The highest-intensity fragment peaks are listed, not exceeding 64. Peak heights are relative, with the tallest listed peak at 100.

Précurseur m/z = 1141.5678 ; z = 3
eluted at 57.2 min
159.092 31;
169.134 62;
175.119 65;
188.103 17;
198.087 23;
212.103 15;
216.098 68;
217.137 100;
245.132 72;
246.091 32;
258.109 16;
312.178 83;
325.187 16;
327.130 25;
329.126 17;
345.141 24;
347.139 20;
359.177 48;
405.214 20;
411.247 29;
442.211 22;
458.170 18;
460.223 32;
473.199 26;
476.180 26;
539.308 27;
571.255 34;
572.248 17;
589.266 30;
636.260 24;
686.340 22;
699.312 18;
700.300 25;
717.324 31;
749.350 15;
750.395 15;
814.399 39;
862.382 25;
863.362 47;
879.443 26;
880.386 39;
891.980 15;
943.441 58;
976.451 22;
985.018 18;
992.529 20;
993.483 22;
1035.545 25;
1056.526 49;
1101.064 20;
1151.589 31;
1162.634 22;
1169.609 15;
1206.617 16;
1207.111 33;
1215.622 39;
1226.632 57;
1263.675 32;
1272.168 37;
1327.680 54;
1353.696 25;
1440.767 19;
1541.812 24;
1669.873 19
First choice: IMNTEQYIQTMTWLQTLTGLLEQM(ox)QVHR, probability 0.99
Modified residues: oxidation on M24
Formula: C149H240N40O46S3
Calculated mass: 3421.6833 Da
Mass error: -0.5 ppm
Bonds covered: 26 of 27
Protein: 5'-nucleotidase domain-containing protein 3 (NT5DC3, Q86UY8)
Taxon: Homo sapiens
Neutral mass: 3421.682 Da
Fragment ions:
159.092	Imm-W
175.119	y1
188.103	NT-28 internal
198.087	NT-18 internal
216.098	NT internal
217.137	a2
245.132	b2
246.091	MN internal
258.109	EQ internal
312.178	y2
327.130	NTE-18 internal
329.126	MNT-18 internal
345.141	NTE internal
347.139	MNT internal
359.177	b3
405.214	QYI internal
411.247	y3
442.211	b4-18
460.223	b4
473.199	NTEQ internal
476.180	MNTE internal
539.308	y4
571.255	b5-18
589.266	b5
686.340	y5
699.312	b6-18
700.300	b6-17
717.324	b6
814.399	y6
862.382	b7-18
863.362	b7-17
879.443	y7-64
880.386	b7
891.980	y15(2+)
943.441	y7
976.451	b8-17
985.018	y16(2+)
992.529	y8-64
1035.545	y17(2+)
1056.526	y8
1101.064	y18(2+)
1151.589	y19(2+)
1162.634	y10-64
1169.609	y9
1206.617	y20-18(2+)
1207.111	y20-17(2+)
1215.622	y20(2+)
1226.632	y10
1263.675	y11-64
1272.168	y21(2+)
1327.680	y11
1353.696	y22(2+)
1440.767	y12
1541.812	y13
1669.873	y14

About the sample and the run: Taxonomy: Homo sapiens. Protein digestion was performed with trypsin. Acquired with HCD fragmentation.